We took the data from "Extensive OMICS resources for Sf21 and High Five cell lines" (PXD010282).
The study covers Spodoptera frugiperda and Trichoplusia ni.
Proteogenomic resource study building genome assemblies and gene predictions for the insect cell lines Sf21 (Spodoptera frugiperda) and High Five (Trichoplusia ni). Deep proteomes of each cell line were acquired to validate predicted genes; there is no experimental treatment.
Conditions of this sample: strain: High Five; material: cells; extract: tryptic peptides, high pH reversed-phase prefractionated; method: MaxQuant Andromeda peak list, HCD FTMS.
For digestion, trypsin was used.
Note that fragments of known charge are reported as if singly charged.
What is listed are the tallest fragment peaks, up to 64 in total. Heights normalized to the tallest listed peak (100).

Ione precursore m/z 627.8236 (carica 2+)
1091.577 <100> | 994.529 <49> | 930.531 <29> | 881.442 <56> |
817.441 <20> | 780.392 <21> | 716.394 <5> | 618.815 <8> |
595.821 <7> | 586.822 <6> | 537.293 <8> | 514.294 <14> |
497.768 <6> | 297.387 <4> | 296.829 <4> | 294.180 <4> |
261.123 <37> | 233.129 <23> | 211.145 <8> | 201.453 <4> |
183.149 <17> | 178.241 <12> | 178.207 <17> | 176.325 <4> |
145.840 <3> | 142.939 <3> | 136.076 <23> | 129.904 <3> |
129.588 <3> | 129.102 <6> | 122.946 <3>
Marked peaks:
129.102 → y1-H2O
136.076 → immonium Y
183.149 → internal PL-CO
211.145 → internal PL
233.129 → a2
261.123 → b2
497.768 → y9²⁺
537.293 → y10-H2O²⁺
595.821 → parent-CH4SO²⁺
618.815 → parent-H2O²⁺
716.394 → y7-CH4SO
780.392 → y7
817.441 → y8-CH4SO
881.442 → y8
930.531 → y9-CH4SO
994.529 → y9
1091.577 → y10
Suggested sequence: YPLTSEAAM(+15.99)KK (prob. 90%)
PTMs: oxidation on M9
Monoisotopic mass: 1253.6326 Da
Explained intensity: 83%
Bond coverage: 4 of 10
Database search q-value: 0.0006
Observed mass: 1253.633 Da
Stretches of unproven order: S5-K11